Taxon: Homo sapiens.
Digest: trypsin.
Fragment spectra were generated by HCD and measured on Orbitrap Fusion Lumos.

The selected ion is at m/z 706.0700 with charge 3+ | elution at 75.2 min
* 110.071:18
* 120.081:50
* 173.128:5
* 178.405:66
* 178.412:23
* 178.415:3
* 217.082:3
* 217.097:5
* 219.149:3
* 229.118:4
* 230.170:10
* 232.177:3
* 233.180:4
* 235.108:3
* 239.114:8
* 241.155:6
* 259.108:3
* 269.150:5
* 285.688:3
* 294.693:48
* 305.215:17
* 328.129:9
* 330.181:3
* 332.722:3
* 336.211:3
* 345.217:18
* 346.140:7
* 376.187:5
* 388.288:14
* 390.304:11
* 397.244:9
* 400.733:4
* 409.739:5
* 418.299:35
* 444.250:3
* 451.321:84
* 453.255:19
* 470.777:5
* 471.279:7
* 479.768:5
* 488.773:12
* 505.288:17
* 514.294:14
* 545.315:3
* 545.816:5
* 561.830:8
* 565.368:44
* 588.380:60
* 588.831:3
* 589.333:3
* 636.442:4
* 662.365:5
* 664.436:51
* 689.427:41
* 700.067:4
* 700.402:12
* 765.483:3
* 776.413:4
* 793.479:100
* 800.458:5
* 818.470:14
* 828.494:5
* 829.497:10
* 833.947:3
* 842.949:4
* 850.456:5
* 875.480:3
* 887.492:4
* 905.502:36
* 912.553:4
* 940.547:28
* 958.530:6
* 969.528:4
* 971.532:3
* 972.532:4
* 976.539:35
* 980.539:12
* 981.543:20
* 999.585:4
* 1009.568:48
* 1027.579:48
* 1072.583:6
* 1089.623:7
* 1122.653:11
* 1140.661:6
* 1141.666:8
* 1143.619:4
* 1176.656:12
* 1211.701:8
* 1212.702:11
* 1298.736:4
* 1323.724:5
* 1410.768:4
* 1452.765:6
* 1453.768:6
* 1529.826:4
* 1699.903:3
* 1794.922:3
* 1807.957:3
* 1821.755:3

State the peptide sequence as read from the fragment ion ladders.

Converting the precursor at m/z 706.0700 (3+) to neutral mass gives 2115.188 Da.

y ladder, read from the C-terminal end, beginning with water plus a proton (19.018):
y1 451.321: +432.303 = K(+304.21)
y2 588.380: +137.059 = H
y3 689.427: +101.047 = T
y4 818.470: +129.043 = E
y5 905.502: +87.032 = S
y6 976.539: +71.037 = A
y7 1089.623: +113.084 = L/I
y8 1176.656: +87.033 = S
y9 1323.724: +147.068 = F
y10 1452.765: +129.041 = E
Final y -> MH+: 663.43 = a gap (residues unknown)

Stepping through the b ions from the N-terminus, beginning from a proton (1.007):
b1 418.299: +417.292 = L/I with the terminal +304.21
b2 565.368: +147.069 = F
b3 664.436: +99.068 = V
b4 793.479: +129.043 = E
b5 940.547: +147.068 = F
b6 1027.579: +87.032 = S
b7 1140.661: +113.082 = L/I
b8 1211.701: +71.040 = A
b9 1298.736: +87.035 = S

Match = (+304.21)-IFVEFSIASETHK(+304.21), mass (calc.) = 2115.186 Da. The masses do not tell L from I, so that choice is not read from the ladders.

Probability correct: 0.99
Matched peaks:
110.07: H immonium
120.08: F immonium
217.08: SE internal
217.10: FS-H2O internal
229.12: VE internal
235.11: FS internal
239.11: TH internal
294.69: y2^2+
305.22: tag ion
336.21: y3-H2O^2+
345.22: y3^2+
376.19: FVE internal
390.30: a1
400.73: y4-H2O^2+
409.74: y4^2+
418.30: b1
444.25: y5-H2O^2+
451.32: y1
453.26: y5^2+
479.77: y6-H2O^2+
488.77: y6^2+
545.32: y7^2+
545.82: y7^2+ isotope
565.37: b2
588.38: y2
588.83: y8^2+
589.33: y8^2+ isotope
636.44: a3
662.37: y9^2+
664.44: b3
689.43: y3
700.07: p-H2O^3+
700.40: p-NH3^3+
765.48: a4
793.48: b4
800.46: y4-H2O
818.47: y4
887.49: y5-H2O
905.50: y5
912.55: a5
940.55: b5
958.53: y6-H2O
976.54: y6
999.59: a6
1009.57: b6-H2O
1027.58: b6
1089.62: y7
1122.65: b7-H2O
1140.66: b7
1141.67: b7 isotope
1176.66: y8
1211.70: b8
1212.70: b8 isotope
1298.74: b9
1323.72: y9
1452.77: y10
1453.77: y10 isotope